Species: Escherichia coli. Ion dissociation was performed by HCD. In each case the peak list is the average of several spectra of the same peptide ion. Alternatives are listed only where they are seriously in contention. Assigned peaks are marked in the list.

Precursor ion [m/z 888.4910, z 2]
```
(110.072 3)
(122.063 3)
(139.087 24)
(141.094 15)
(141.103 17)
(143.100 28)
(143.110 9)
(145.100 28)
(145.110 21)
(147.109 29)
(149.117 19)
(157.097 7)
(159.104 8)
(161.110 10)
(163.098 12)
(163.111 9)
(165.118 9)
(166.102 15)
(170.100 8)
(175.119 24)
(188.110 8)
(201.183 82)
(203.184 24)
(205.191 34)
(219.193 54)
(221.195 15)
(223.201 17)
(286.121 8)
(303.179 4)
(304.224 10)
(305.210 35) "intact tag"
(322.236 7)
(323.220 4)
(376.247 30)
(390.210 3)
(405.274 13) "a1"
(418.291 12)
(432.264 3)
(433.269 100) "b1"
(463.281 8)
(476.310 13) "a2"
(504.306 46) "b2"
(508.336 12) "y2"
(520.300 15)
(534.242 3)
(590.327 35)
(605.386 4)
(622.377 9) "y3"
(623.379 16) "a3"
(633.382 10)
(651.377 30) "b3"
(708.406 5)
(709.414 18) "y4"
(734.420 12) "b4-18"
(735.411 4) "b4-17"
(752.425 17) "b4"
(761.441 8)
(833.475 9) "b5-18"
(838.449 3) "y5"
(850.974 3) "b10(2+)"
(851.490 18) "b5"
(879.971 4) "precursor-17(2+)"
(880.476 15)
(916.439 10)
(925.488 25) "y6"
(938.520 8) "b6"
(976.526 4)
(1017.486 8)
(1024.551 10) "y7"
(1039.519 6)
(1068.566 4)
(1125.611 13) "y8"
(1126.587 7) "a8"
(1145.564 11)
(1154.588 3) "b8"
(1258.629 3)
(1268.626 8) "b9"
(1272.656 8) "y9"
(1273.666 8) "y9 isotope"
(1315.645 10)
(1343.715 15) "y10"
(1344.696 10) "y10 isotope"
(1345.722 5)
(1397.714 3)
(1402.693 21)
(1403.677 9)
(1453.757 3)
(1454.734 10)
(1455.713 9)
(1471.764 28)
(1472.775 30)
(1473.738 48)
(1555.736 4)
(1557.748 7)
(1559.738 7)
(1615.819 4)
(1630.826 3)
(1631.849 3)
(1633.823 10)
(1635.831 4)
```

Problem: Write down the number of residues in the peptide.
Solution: Number of residues: 11.

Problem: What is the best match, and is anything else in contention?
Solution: [+304.2054]-QAFTVSESNK[+304.2054]G, probability 99%

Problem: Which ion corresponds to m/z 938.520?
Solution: The m/z 938.520 peak is b6, meaning the first 6 residues (QAFTVS), charge 1+.

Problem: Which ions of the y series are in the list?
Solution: y2, y3, y4, y5, y6, y7, y8, y9 and y10.

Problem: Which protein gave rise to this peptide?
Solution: Tol-Pal system protein TolQ (tolQ, P0ABU9), residues 220 to 230.

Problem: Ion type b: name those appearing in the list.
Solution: b1, b2, b3, b4, b5, b6, b8, b9 and b10.